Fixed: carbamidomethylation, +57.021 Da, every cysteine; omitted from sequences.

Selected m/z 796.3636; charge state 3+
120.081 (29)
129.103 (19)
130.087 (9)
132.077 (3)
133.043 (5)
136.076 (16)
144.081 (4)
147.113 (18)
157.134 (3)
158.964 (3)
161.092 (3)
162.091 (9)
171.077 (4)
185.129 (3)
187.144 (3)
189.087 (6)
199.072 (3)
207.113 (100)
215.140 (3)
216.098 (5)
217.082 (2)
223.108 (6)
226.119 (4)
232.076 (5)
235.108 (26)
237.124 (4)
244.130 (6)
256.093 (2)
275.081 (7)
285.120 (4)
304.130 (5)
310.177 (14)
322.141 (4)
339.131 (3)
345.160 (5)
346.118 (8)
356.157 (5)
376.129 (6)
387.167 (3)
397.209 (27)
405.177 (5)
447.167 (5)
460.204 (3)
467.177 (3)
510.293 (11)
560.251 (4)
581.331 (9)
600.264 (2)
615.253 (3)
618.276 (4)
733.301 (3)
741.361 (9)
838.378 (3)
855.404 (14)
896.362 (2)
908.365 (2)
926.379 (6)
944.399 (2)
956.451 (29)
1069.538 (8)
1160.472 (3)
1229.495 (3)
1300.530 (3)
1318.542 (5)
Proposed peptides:
* SFSTYDKDTDSAITNCALSYK (confident, 99%)
PTMs: only the fixed ones | Molecular formula: C102H155N25O39S | Mass error: +2.3 ppm | Explained intensity: 86% | Source protein: Tenascin (Tnc, Q80YX1) | Location: 2030-2050 | Neutral mass: 2386.069 Da | Order taken from the database: S1-F2, T4-D8, T9-D10, S11-A12
Peak assignments: y1 = 147.11 | y2 = 310.18 | y3 = 397.21 | y4 = 510.29 | y5 = 581.33 | y6 = 741.36 | y7 = 855.40 | y8 = 956.45 | y9 = 1069.54 | b2 = 235.11 | b3 = 322.14 | b8 = 944.40 | b10 = 1160.47 | b12 = 1318.54 | y1-H2O = 129.10 | y1-NH3 = 130.09 | y7-NH3 = 838.38 | b3-H2O = 304.13 | b4-H2O = 405.18 | b11-H2O = 1229.50 | b11-H2O 2+ = 615.25 | b12-H2O = 1300.53 | a2 = 207.11 | internal AI-CO = 157.13 | internal ST-CO = 161.09 | internal ST-H2O = 171.08 | internal AI = 185.13 | internal IT-CO = 187.14 | internal ST = 189.09 | internal DT-H2O = 199.07 | internal IT = 215.14 | internal TN = 216.10 | internal DT = 217.08 | internal CA = 232.08 | internal DK = 244.13 | internal NC = 275.08 | internal CAL = 345.16 | internal NCA = 346.12 | internal TNC = 376.13 | internal TNCA = 447.17 | internal DKDT = 460.20 | internal STYD = 467.18 | immonium F = 120.08 | immonium C(cam) = 133.04 | immonium Y = 136.08

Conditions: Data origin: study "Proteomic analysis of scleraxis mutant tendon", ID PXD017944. Species: Mus musculus. Sample conditions: material: plantaris tendon; genotype: scleraxis mutant; treatment: mechanical overload; time: 7 days overload; extract: 4 M guanidine-HCl soluble fraction. Digestion of the proteins employed trypsin. Source instrument: Q Exactive.